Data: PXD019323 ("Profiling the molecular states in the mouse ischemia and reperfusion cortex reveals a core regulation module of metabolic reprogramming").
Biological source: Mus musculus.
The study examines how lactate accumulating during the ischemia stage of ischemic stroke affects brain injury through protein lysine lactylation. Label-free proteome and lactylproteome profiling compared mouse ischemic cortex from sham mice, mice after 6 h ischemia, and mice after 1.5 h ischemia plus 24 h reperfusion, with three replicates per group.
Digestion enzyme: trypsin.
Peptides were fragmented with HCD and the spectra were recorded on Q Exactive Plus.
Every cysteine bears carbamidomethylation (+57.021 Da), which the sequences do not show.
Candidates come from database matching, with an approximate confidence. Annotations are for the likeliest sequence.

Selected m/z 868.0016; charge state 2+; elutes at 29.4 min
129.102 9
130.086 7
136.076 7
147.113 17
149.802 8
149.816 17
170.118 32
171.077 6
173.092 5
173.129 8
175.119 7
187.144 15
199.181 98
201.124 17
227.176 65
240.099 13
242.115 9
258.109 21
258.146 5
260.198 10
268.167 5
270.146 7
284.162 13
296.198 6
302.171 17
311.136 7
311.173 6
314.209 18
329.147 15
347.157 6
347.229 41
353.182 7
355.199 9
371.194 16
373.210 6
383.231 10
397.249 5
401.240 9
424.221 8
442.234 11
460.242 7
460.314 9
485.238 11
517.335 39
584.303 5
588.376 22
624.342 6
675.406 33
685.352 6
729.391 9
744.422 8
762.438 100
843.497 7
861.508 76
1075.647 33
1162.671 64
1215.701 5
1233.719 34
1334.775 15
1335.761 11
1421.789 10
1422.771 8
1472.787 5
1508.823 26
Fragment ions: 147.11 -> y1, 260.20 -> y2, 347.23 -> y3, 460.31 -> y4, 517.34 -> y5, 588.38 -> y6, 675.41 -> y7, 762.44 -> y8, 861.51 -> y9, 1075.65 -> y10, 1162.67 -> y11, 1233.72 -> y12, 1421.79 -> y14, 1508.82 -> y15, 227.18 -> b2, 314.21 -> b3, 401.24 -> b4, 129.10 -> y1-H2O, 130.09 -> y1-NH3, 744.42 -> y8-H2O, 373.21 -> y8-NH3++, 843.50 -> y9-H2O, 1215.70 -> y12-H2O, 296.20 -> b3-H2O, 383.23 -> b4-H2O, 729.39 -> b15-H2O++, 199.18 -> a2, 173.09 -> internal-TA, 173.13 -> internal-LS-CO, 201.12 -> internal-LS, 258.15 -> internal-GLS, 284.16 -> internal-SK[hydroxyisobutyryl]-H2O, 302.17 -> internal-SK[hydroxyisobutyryl], 347.16 -> internal-SSTA
Candidate: ILSSTASK[hydroxyisobutyryl]VSSAGLSLK (prob. 90%)
Chemical formula: C75H135N19O27
Theoretical neutral mass: 1733.9775 Da
Intensity explained: 73%
From protein: Alpha-internexin (Ina, P46660)
Position in protein: 431-447
Taxon: Mus musculus
Observed mass: 1733.989 Da
Stretches of unproven order: none